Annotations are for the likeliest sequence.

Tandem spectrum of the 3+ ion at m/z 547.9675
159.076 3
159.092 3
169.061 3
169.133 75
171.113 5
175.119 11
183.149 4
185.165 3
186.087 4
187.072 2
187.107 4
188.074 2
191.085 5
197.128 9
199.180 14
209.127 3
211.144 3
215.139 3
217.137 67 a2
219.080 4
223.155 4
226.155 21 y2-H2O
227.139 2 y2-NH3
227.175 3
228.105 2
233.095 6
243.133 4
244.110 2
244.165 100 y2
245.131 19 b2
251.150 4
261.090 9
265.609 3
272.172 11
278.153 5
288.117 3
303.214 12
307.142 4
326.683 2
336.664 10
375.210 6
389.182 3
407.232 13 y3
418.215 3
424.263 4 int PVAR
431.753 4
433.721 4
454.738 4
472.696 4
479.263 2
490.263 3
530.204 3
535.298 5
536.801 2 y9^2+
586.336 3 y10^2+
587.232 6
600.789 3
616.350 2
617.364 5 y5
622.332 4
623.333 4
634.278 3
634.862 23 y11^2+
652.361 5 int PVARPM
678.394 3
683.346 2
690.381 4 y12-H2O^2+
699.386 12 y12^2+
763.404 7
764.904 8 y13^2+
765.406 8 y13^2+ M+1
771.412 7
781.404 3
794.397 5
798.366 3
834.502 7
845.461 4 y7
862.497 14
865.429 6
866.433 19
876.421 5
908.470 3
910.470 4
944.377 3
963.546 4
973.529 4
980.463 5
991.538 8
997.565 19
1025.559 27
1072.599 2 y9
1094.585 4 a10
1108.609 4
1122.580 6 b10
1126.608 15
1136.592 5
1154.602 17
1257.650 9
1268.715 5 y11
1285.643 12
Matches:
1) IMEPVARPMPLYPK 99%
Modified residues: none
Elemental formula: C76H124N18O18S2
Explained intensity: 37%
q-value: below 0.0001
Organism: Ruegeria pomeroyi

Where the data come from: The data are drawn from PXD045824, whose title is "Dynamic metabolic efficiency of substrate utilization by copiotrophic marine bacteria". Species listed for the study: Alteromonas macleodii and Ruegeria pomeroyi DSS-3. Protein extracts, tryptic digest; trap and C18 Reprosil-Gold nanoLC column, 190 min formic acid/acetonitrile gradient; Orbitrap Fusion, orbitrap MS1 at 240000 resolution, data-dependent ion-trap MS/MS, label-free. Digested with trypsin. Spectra from Orbitrap Fusion.